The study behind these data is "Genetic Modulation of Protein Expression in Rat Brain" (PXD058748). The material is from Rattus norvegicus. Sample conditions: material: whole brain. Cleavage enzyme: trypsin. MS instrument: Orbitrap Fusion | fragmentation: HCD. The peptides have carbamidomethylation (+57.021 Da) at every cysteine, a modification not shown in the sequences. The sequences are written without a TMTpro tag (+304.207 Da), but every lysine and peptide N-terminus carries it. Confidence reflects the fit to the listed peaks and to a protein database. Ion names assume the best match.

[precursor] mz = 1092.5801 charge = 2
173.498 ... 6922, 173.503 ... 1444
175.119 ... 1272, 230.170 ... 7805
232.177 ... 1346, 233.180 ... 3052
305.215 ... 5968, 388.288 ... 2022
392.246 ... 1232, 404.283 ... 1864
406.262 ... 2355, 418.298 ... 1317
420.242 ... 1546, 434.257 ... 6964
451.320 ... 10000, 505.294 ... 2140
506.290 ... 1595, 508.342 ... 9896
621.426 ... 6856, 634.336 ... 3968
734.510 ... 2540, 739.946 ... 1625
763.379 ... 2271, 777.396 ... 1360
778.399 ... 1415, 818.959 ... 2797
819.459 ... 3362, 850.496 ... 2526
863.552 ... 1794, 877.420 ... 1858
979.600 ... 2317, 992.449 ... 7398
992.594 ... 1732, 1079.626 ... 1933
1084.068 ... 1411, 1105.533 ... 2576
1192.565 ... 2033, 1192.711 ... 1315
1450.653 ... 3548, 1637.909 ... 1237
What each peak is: 451.320 y1 +K | 508.342 y2 +G | 621.426 y3 +L | 734.510 y4 +I | 863.552 y5 +E | 992.594 y6 +E | 1079.626 y7 +S | 1192.711 y8 +L | 434.257 b1 +E | 505.294 b2 +A | 634.336 b3 +E | 763.379 b4 +E | 877.420 b5 +N | 992.449 b6 +D | 1105.533 b7 +L | 1192.565 b8 +S | 1450.653 b10 +EE | 406.262 a1 | 1084.068 parent-NH3^2 | 305.215 tag ion
Best hit: EAEENDLSEEILGK
Match probability: 0.99
Precursor error: +0.1 ppm
Bonds covered: 13 of 13
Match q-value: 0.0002
Protein's organism: Rattus norvegicus
Observed mass: 2183.146 Da